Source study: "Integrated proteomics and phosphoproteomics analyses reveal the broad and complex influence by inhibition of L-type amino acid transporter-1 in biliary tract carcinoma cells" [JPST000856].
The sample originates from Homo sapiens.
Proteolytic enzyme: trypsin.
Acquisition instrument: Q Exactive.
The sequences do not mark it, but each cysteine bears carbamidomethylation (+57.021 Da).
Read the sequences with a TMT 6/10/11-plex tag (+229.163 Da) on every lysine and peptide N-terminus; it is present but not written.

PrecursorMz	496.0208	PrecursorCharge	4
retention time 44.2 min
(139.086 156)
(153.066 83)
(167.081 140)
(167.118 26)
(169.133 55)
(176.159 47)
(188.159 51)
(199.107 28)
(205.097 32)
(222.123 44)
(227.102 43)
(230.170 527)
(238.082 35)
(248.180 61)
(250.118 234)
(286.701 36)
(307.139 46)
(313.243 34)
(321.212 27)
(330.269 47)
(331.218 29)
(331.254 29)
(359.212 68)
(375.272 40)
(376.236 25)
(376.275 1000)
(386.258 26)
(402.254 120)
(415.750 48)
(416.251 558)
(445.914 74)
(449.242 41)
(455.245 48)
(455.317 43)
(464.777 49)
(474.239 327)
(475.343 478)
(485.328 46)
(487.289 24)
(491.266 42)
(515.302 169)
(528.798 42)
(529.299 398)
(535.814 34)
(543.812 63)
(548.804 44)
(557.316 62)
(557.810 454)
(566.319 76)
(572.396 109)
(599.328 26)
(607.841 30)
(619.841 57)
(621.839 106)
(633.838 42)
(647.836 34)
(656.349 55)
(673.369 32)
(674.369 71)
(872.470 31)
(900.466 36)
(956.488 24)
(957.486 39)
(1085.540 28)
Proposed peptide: EDKPEGQS[Phospho]PVK - 99%
Molecular formula: C75[13C]12H145N17[15N]3O29P
Error: +0.2 ppm
Bond coverage: 10 of 10
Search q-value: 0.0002
Protein match: (E3-independent) E2 ubiquitin-conjugating enzyme (UBE2O, Q9C0C9)
Residues the ladder does not order: none
Fragment ions:
(139.086 156) ?
(153.066 83) ?
(167.081 140) ?
(167.118 26) ?
(169.133 55) ?
(176.159 47) ?
(188.159 51) ?
(199.107 28) internal-PE-CO
(205.097 32) ?
(222.123 44) ?
(227.102 43) internal-PE
(230.170 527) whole tag
(238.082 35) ?
(248.180 61) ?
(250.118 234) ?
(286.701 36) y3 2+
(307.139 46) ?
(313.243 34) ?
(321.212 27) y4-H3PO4 2+
(330.269 47) ?
(331.218 29) a1
(331.254 29) ?
(359.212 68) b1
(375.272 40) ?
(376.236 25) ?
(376.275 1000) y1
(386.258 26) ?
(402.254 120) ?
(415.750 48) ?
(416.251 558) b3 2+
(445.914 74) ?
(449.242 41) ?
(455.245 48) ?
(455.317 43) internal-KP
(464.777 49) b4 2+
(474.239 327) b2
(475.343 478) y2
(485.328 46) ?
(487.289 24) ?
(491.266 42) ?
(515.302 169) ?
(528.798 42) ?
(529.299 398) b5 2+
(535.814 34) ?
(543.812 63) ?
(548.804 44) b6-H2O 2+
(557.316 62) ?
(557.810 454) b6 2+
(566.319 76) ?
(572.396 109) y3
(599.328 26) ?
(607.841 30) ?
(619.841 57) ?
(621.839 106) b7 2+
(633.838 42) ?
(647.836 34) ?
(656.349 55) b8-H3PO4 2+
(673.369 32) ?
(674.369 71) ?
(872.470 31) ?
(900.466 36) ?
(956.488 24) ?
(957.486 39) ?
(1085.540 28) ?